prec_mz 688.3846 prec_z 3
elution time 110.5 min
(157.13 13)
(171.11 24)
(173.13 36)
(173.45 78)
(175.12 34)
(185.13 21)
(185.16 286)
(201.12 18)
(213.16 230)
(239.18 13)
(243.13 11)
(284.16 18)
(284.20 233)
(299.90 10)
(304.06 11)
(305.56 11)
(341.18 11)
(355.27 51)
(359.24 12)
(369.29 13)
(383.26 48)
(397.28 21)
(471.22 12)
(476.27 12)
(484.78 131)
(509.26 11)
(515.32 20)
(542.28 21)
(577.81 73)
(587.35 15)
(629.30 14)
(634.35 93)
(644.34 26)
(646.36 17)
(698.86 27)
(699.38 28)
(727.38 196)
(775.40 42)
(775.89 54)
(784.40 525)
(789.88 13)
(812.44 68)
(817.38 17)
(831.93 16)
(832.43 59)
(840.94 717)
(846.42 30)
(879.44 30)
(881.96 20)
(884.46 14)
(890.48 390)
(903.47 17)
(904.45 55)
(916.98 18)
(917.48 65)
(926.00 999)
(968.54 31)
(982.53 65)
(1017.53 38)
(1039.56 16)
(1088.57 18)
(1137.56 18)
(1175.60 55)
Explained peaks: 175.12 is y1, 812.44 is y7, 968.54 is y8, 484.78 is y8^2+, 542.28 is y9^2+, 577.81 is y10^2+, 634.35 is y11^2+, 698.86 is y12^2+, 727.38 is y13^2+, 784.40 is y14^2+, 840.94 is y15^2+, 890.48 is y16^2+, 926.00 is y17^2+, 982.53 is y18^2+, 213.16 is b2, 284.20 is b3, 383.26 is b4, 775.89 is y14-NH3^2+, 832.43 is y15-NH3^2+, 881.96 is y16-NH3^2+, 917.48 is y17-NH3^2+, 185.16 is a2, 355.27 is a4, 157.13 is int LA-CO, 171.11 is int AV, 185.13 is int LA, 243.13 is int EL, 284.16 is int PVS, 397.28 is int LAVL
Proposed peptide: VLAVLNGELADRPPVSAWR, secure
Formula: C93H151N27O26
Mass error: -0.2 ppm
Intensity explained: 86%
Cleavages seen: 13 of 18
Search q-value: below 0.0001
Neutral mass: 2062.132 Da
Order not fixed by the main ion series: P13-W18

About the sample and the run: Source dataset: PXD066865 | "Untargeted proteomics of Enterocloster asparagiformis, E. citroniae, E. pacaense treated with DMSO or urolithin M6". Experimental condition: material: cell lysate; treatment: vehicle (DMSO); time: 4 h. Proteins were subjected to digestion with trypsin. The experiment used Orbitrap Fusion as its mass spectrometer.